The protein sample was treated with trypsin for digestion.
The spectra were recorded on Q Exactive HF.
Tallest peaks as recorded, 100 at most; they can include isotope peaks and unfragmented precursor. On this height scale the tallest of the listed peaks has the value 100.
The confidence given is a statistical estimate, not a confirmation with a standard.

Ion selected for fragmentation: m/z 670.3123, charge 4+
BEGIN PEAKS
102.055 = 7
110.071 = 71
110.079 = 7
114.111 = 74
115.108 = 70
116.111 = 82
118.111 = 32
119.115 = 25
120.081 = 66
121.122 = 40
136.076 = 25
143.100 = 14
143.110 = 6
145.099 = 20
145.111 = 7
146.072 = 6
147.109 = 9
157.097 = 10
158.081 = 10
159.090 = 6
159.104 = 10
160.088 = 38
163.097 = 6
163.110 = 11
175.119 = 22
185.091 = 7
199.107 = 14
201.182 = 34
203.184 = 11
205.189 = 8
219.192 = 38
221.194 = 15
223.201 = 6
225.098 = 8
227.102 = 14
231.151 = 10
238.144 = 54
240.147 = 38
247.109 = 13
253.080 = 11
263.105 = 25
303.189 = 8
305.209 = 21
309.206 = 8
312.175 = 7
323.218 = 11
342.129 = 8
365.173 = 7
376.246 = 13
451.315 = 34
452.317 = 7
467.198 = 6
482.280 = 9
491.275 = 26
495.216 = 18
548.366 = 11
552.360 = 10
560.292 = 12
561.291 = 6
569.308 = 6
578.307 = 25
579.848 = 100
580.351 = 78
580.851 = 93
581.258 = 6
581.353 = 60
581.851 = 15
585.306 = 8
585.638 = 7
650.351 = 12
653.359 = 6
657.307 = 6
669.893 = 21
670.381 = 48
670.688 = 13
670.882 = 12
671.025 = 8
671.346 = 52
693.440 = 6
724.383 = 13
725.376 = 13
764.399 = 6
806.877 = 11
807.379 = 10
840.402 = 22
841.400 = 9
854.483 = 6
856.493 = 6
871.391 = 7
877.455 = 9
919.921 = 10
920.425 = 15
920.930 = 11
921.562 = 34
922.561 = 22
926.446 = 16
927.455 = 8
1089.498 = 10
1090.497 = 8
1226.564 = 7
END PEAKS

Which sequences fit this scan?
(+304.21)-ADSFDPEADLSHYSDGGQAVHR - near certain

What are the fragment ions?
imm. E = 102.055, imm. H = 110.071, reporter = 114.111, reporter = 115.108, reporter = 116.111, reporter = 118.111, reporter = 119.115, reporter = 121.122, imm. Y = 136.076, y1 = 175.119, tag ion = 305.209, y2 = 312.175, DPE internal = 342.129, b1 = 376.246, y4 = 482.280, b2 = 491.275, b3-H2O = 560.292, b3-H2O iso1 = 561.291, b3 = 578.307, y16+++ = 581.258, y12++ = 657.307, y7 = 724.383, b4 = 725.376, y15++ = 806.877, y15++ iso1 = 807.379, b5 = 840.402, b5 iso1 = 841.400, y16++ = 871.391, y17++ = 919.921, b14++ = 920.425, b14++ iso1 = 920.930, y9 = 926.446, y9 iso1 = 927.455, y10 = 1089.498, y10 iso1 = 1090.497, y11 = 1226.564

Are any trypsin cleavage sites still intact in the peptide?
No missed sites.

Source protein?
Hemocyanin (C7M84_003447, A0A3R7N5I8), residues 57 to 78 (other genes whose proteins hold it: 1).

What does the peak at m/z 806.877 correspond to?
That peak, m/z 806.877, is y15++: the last 15 residues (ADLSHYSDGGQAVHR), charge 2+.

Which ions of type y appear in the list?
y1, y2, y4, y7, y9, y10, y11, y12, y15, y16 and y17.